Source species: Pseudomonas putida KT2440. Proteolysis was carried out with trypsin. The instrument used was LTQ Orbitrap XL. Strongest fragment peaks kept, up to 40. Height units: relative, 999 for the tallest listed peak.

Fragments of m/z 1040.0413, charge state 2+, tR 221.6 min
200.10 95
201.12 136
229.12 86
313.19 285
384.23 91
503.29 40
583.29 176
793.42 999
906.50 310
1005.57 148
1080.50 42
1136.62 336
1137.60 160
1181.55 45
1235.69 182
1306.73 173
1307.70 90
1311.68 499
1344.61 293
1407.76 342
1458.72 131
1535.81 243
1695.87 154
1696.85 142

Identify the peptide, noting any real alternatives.
LAQAC(+57.02)GATAVMVLPISYWK [high]

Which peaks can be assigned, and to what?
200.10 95 internal AQ
201.12 136 internal IS
229.12 86 ?
313.19 285 b3
384.23 91 b4
503.29 40 ?
583.29 176 y4
793.42 999 y6
906.50 310 y7
1005.57 148 y8
1080.50 42 ?
1136.62 336 y9
1137.60 160 ?
1181.55 45 ?
1235.69 182 y10
1306.73 173 y11
1307.70 90 ?
1311.68 499 ?
1344.61 293 ?
1407.76 342 y12
1458.72 131 ?
1535.81 243 y14
1695.87 154 y15
1696.85 142 ?

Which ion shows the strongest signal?
Ion y6 is the peak at m/z 793.42: the last 6 residues (PISYWK), charge 1+.

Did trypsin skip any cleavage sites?
Count: 0.